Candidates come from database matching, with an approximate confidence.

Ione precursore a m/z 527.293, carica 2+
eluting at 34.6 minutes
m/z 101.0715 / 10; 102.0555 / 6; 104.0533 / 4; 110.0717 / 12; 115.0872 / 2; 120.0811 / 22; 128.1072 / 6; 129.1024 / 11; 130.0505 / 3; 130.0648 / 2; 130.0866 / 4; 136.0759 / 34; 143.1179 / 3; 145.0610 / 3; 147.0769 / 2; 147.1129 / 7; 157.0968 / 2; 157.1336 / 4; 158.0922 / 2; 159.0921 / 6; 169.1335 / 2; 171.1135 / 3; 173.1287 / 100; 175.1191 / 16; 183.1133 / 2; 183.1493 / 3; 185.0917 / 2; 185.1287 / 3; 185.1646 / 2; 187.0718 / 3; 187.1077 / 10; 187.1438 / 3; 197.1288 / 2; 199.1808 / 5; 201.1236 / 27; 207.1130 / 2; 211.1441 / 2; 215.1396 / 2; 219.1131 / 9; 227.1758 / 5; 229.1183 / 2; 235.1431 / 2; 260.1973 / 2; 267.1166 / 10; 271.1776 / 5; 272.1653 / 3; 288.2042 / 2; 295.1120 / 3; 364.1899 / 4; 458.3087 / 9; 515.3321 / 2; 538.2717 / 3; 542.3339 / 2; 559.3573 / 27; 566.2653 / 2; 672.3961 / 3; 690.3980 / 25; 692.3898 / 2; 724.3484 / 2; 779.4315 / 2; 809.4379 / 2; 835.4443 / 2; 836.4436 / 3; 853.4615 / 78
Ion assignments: 175.1191 -> y_1+; 288.2042 -> y_2+; 458.3087 -> y_4+; 559.3573 -> y_5+; 690.3980 -> y_6+; 853.4615 -> y_7+; 201.1236 -> b_2+; 364.1899 -> b_3+; 158.0922 -> y_1-NH3+; 271.1776 -> y_2-NH3+; 542.3339 -> y_5-NH3+; 835.4443 -> y_7-H2O+; 183.1133 -> b_2-H2O+; 173.1287 -> a_2+; 143.1179 -> internal-GL-CO; 171.1135 -> internal-GL; 199.1808 -> internal-LI-CO; 227.1758 -> internal-LI; 267.1166 -> internal-YM-CO; 295.1120 -> internal-YM; 104.0533 -> Imm-M; 136.0759 -> Imm-Y
First choice: TVYMTGLIR
Chance of being right: 99%
Elemental formula: C47H80N12O13S; Calculated mass: 1052.5689 Da; Bonds covered: 6 of 8; Measured neutral mass: 1052.571 Da; Order not fixed by the main ion series: T1-V2, G6-L7

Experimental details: The protein sample was treated with trypsin for digestion. Acquired on Q Exactive.